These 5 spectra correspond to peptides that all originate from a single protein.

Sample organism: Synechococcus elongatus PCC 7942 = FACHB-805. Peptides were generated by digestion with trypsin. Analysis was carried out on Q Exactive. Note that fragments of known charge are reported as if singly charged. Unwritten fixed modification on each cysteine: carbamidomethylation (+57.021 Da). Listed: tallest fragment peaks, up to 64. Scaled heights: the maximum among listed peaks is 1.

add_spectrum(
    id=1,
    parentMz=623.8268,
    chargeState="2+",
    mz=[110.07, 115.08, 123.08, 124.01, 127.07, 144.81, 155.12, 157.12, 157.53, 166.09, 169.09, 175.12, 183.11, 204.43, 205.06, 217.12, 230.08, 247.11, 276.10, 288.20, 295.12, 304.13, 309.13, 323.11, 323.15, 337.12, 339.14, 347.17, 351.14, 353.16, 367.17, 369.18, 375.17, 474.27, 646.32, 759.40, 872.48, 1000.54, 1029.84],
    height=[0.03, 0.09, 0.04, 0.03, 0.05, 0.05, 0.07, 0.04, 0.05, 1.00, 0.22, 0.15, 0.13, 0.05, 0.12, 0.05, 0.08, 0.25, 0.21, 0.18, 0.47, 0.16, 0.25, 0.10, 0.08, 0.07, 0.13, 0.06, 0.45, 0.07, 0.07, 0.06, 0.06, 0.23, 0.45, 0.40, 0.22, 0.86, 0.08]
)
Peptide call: VM(+15.99)GALLGDGEIR
Certainty: 99%
Explained peaks:
1000.54 y10
646.32 y6
759.40 y7
247.11 b2
474.27 y4
872.48 y8
276.10 int(M(+15.99)GA)
288.20 y2
304.13 b3
175.12 y1
183.11 b2-64
205.06 int(M(+15.99)G)
347.17 a4
375.17 b4

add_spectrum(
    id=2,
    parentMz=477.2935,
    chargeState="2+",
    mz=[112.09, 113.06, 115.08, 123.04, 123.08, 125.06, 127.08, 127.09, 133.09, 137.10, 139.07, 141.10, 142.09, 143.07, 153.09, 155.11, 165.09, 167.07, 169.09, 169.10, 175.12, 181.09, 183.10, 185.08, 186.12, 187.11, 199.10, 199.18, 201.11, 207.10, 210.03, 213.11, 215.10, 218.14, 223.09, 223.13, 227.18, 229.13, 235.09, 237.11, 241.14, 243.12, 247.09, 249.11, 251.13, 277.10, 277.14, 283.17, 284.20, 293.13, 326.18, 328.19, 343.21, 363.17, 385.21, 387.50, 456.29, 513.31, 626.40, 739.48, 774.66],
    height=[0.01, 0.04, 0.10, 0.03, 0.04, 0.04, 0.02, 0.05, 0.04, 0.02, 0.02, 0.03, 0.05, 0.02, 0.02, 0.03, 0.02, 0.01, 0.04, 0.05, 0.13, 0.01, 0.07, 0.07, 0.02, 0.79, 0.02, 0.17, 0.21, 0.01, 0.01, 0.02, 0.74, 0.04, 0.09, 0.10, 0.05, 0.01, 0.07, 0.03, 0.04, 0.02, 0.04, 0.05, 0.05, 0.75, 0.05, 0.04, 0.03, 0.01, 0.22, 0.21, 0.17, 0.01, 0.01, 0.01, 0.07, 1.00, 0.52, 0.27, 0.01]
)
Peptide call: DVLLGLPAR
Certainty: 99%
Explained peaks:
513.31 y5
187.11 a2
215.10 b2
626.40 y6
739.48 y7
326.18 y3-17
328.19 b3
343.21 y3
199.18 int(LL-28)
175.12 y1
456.29 y4
169.10 int(PA)
227.18 int(LL)
141.10 int(PA-28)
284.20 int(LLG)
229.13 y2-17
112.09 imm. R-17

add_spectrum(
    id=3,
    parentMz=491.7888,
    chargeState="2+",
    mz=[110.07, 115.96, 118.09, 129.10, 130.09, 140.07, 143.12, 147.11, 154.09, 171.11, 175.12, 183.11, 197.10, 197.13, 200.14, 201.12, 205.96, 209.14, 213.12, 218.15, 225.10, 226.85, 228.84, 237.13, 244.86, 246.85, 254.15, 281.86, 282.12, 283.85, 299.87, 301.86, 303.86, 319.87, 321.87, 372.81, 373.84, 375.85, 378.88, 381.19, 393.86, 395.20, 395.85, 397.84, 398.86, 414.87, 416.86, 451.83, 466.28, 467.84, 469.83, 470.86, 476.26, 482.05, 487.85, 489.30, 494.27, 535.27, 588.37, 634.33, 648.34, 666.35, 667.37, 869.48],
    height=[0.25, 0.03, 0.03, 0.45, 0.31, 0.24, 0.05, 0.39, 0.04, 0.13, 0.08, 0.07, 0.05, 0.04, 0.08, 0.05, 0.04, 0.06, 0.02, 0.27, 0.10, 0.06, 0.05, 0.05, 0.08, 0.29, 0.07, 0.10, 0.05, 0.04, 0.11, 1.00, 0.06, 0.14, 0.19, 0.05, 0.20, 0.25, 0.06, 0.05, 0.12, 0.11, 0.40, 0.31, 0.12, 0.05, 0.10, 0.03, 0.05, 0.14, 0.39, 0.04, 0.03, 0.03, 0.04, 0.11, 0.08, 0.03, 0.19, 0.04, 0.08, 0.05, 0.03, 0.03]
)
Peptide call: IGSHVATVAK
Certainty: 99%
Explained peaks:
129.10 y1-18
147.11 y1
130.09 y1-17
218.15 y2
110.07 imm. H
588.37 y6
171.11 b2
489.30 y5
395.20 b4
494.27 b5
200.14 y2-18
648.34 b7-18
282.12 int(GSH)
143.12 a2
666.35 b7
201.12 y2-17
381.19 int(GSHV)
466.28 a5
476.26 b5-18
869.48 y9

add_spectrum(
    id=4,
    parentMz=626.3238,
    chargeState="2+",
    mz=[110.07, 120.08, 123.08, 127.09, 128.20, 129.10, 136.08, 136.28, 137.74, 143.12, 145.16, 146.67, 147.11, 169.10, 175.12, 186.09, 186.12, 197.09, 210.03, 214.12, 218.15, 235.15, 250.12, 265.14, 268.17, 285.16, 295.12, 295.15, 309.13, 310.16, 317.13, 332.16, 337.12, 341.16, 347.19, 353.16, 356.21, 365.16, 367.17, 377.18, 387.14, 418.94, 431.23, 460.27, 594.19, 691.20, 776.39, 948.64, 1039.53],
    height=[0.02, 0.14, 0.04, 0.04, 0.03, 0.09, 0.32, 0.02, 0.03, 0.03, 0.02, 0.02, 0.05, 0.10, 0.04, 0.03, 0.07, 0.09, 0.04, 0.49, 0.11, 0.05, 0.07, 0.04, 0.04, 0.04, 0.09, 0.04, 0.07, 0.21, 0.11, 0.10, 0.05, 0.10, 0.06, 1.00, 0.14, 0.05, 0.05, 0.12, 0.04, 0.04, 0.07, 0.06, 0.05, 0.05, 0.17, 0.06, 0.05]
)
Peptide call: VNYVNAMIEAK
Certainty: 99%
Explained peaks:
214.12 b2
136.08 imm. Y
776.39 y7
377.18 b3
317.13 int(NAM)
218.15 y2
129.10 y1-18
197.09 b2-17
186.12 a2
347.19 y3
460.27 y4
147.11 y1
285.16 int(VNA)

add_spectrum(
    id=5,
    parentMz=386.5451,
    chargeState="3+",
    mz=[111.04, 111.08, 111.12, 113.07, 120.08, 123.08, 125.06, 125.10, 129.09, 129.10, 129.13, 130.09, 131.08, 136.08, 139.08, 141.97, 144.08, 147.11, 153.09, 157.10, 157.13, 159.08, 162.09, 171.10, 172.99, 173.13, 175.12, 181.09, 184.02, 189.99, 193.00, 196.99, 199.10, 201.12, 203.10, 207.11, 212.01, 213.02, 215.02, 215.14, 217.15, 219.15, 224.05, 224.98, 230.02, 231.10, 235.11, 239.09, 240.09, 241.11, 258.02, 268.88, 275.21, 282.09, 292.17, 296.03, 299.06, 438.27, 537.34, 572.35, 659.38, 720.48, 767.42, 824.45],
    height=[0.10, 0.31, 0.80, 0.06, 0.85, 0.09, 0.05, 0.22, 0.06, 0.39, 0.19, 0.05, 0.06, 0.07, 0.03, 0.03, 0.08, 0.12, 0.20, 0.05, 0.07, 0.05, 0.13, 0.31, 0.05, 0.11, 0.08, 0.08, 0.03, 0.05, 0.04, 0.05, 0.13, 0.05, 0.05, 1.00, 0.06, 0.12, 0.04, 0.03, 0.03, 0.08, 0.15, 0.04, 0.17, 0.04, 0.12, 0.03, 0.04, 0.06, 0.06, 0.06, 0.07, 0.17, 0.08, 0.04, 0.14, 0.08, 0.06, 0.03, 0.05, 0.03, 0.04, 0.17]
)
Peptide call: SFVGTEVYKK
Certainty: 99%
Explained peaks:
207.11 a2
120.08 imm. F
129.10 y1-18
824.45 y7
147.11 y1
235.11 b2
438.27 y3
136.08 imm. Y
275.21 y2
537.34 y4
130.09 y1-17
767.42 y6

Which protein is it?
D-3-phosphoglycerate dehydrogenase (Synpcc7942_1501, Q31N38).

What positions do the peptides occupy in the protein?
SFVGTEVYKK (148-157), IGSHVATVAK (167-176), DVLLGLPAR (318-326), VNYVNAMIEAK (400-410), VMGALLGDGEIR (446-457).

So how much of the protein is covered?
Residues covered: 52; residues in the protein: 546; coverage: 10%.